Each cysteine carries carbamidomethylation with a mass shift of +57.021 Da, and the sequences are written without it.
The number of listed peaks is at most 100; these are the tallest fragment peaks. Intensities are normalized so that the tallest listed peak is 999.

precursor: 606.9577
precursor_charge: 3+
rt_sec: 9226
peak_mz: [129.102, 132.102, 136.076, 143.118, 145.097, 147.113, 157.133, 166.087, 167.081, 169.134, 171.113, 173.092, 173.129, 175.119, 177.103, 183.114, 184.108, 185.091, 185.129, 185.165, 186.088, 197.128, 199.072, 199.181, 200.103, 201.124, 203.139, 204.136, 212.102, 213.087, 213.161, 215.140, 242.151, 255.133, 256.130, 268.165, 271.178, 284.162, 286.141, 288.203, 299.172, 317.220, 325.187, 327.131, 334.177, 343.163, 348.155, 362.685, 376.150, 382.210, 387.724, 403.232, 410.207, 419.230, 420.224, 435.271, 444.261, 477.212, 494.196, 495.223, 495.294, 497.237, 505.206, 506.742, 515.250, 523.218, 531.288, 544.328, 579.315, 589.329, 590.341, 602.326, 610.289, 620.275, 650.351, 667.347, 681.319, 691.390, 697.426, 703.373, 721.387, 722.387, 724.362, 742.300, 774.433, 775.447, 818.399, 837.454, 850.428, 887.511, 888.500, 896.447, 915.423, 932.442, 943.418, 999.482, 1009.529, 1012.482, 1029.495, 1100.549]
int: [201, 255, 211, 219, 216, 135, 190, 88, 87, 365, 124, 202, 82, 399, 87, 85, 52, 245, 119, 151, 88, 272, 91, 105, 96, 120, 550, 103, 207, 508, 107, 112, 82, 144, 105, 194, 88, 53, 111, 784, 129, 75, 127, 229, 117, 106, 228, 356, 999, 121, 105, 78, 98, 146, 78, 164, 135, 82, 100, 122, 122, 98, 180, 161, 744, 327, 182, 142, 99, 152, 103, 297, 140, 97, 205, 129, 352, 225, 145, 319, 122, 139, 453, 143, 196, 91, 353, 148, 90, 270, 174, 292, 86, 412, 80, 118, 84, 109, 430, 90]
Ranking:
- [Delta:H(2)C(2)]-EGYFPVAPNDTAQDIR | 0.90
Modified residues: an acetaldehyde adduct on the N-terminus
Intensity explained: 41%
Bonds covered: 13 of 15
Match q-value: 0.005
Order not fixed by the main ion series: E1-G2, V6-A7
Annotation: 175.119 -> y1; 288.203 -> y2; 403.232 -> y3; 531.288 -> y4; 602.326 -> y5; 703.373 -> y6; 818.399 -> y7; 932.442 -> y8; 1029.495 -> y9; 515.250 -> y9^2; 213.087 -> b2; 376.150 -> b3; 523.218 -> b4; 620.275 -> b5; 271.178 -> y2-NH3; 915.423 -> y8-NH3; 506.742 -> y9-NH3^2; 505.206 -> b4-H2O; 185.091 -> a2; 348.155 -> a3; 495.223 -> a4; 268.165 -> int PVA; 327.131 -> int PND; 382.210 -> int VAPN; 136.076 -> Y immonium

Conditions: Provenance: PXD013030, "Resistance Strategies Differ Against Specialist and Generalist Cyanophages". The sample: organism: Synechococcus; treatment: cyanophage infection. Proteins were digested with trypsin. The instrument in this experiment was Q Exactive; ions were fragmented by HCD.